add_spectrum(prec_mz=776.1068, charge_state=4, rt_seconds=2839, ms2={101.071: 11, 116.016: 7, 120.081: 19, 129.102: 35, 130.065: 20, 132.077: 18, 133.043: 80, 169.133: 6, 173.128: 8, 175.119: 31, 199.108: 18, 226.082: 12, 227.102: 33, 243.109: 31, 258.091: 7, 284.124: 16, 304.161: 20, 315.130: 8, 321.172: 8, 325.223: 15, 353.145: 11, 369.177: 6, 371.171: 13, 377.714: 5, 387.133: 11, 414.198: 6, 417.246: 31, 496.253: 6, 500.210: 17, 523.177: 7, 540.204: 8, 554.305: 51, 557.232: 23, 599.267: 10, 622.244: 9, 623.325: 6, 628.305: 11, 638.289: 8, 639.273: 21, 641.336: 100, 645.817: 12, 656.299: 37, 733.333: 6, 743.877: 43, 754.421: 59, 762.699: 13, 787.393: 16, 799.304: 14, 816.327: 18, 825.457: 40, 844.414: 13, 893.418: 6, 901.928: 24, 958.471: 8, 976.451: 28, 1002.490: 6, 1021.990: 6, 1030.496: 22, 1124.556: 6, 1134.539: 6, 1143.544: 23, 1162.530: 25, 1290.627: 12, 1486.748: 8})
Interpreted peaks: 175.12 [y1], 304.16 [y2], 417.25 [y3], 554.31 [y4], 641.34 [y5], 321.17 [y5(2+)], 754.42 [y6], 377.71 [y6(2+)], 825.46 [y7], 976.45 [y8], 1162.53 [y9], 1290.63 [y10], 645.82 [y10(2+)], 1486.75 [y12], 743.88 [y12(2+)], 496.25 [y12(3+)], 787.39 [y13(2+)], 844.41 [y14(2+)], 901.93 [y15(2+)], 958.47 [y16(2+)], 1030.50 [y18(2+)], 1143.54 [y20(2+)], 762.70 [y20(3+)], 243.11 [b2], 371.17 [b3], 500.21 [b4], 557.23 [b5], 656.30 [b6], 816.33 [b7], 623.33 [y5-H2O], 893.42 [y15-NH3(2+)], 1021.99 [y18-NH3(2+)], 1134.54 [y20-H2O(2+)], 226.08 [b2-NH3], 540.20 [b5-NH3], 638.29 [b6-H2O], 639.27 [b6-NH3], 799.30 [b7-NH3], 628.31 [a6], 199.11 [internal PE-CO], 227.10 [internal PE], 258.09 [internal C[Carbamidomethyl]P], 284.12 [internal PEG], 315.13 [internal QEG], 325.22 [internal PVK], 387.13 [internal C[Carbamidomethyl]PE], 414.20 [internal QEGV], 599.27 [internal PEGSID], 733.33 [internal PVKWC[Trioxidation]A], 101.07 [immonium Q], 133.04 [immonium C(cam)]
Putative IDs:
1. NQQEGVC[Carbamidomethyl]PEGSIDNSPVKWC[Trioxidation]ALSHLER: 90%
Modified residues: carbamidomethylation on C7 and trioxidation on C20
Calculated monoisotopic mass: 3100.3978 Da
Mass error: +0.1 ppm
Intensity explained: 87%
Protein: Serotransferrin (Tf, Q921I1)
Protein positions: 344-370

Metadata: Species of origin: Mus musculus. Sample conditions: material: blood plasma. Digestion was done with trypsin. Peptide fragmentation: HCD.